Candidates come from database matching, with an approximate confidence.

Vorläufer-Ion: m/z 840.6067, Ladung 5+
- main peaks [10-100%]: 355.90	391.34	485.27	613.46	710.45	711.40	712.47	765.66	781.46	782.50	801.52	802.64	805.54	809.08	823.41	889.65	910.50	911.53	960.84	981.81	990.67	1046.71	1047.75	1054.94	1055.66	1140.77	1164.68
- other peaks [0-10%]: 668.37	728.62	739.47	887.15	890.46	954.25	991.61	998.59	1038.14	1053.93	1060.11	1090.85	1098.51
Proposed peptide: NPFNKPNIETGENHN[+0.9840]GQSISNENDVKPISIEAPQFYR
Match confidence: 35%
Competing matches: N[+0.9840]PFNKPNIETGENHNGQSISNENDVKPISIEAPQFYR - 15%; NPFN[+0.9840]KPNIETGENHNGQSISNENDVKPISIEAPQFYR - 10%; NPFNKPN[+0.9840]IETGENHNGQSISNENDVKPISIEAPQFYR - 10%
The doubt is over which residue is modified.
Precursor neutral mass: 4197.997 Da
Fragment matches (first sequence): 355.90 = y(5) 2+, 391.34 = y(6) 2+, 485.27 = y(3), 613.46 = y(4), 710.45 = y(5), 711.40 = y(5) 13C, 728.62 = b(13) 2+, 765.66 = b(21) 3+ or y(13)-H2O 2+, 781.46 = y(6), 782.50 = y(6) 13C, 910.50 = y(7), 911.53 = y(7) 13C, 960.84 = b(26) 3+, 990.67 = b(18) 2+, 1038.14 = b(19)-H2O 2+, 1090.85 = b(20) 2+

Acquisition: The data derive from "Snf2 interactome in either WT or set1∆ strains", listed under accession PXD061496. The biological source of the sample is Saccharomyces cerevisiae. Sample details: material: Snf2-GFP affinity purification; extract: GFP nanobody pull-down, in-gel trypsin digest. The digestion used trypsin. Analysis was carried out on Orbitrap Fusion. Fragment tolerance: 0.5 m/z.